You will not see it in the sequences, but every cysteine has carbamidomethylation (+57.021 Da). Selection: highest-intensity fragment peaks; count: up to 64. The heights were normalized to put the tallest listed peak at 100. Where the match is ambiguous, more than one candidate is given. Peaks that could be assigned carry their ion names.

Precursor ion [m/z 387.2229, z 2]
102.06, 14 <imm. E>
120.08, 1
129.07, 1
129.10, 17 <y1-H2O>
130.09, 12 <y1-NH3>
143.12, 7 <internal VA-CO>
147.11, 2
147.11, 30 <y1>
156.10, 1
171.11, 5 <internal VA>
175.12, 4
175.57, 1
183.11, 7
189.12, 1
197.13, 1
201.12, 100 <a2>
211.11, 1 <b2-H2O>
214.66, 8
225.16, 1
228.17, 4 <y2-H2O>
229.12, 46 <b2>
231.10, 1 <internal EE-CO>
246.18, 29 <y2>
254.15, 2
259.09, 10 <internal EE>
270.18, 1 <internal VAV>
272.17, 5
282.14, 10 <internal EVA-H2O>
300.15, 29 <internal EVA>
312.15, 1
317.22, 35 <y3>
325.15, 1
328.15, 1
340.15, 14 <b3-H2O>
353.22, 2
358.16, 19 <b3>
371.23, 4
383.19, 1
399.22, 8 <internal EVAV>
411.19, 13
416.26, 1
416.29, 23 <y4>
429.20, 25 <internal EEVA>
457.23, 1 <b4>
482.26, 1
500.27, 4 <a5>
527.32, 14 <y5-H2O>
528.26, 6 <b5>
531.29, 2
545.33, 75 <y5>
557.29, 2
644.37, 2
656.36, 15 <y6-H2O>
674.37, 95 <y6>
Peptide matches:
1. VEEVAVK	near certain
Mods: none | Elemental formula: C34H60N8O12 | Calculated mass: 772.4331 Da | Mass error: -2.4 ppm | Cleavages seen: 6 of 6 | Taxon: Mus musculus | Observed mass: 772.431 Da

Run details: The sample under study is from Mus musculus. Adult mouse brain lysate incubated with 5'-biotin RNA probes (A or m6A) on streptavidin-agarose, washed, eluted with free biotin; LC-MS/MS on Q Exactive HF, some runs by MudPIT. Conditions of this sample: material: brain lysate; extract: RNA pulldown eluate (biotin elution). Protease used: trypsin. The mass spectrometer was Q Exactive HF.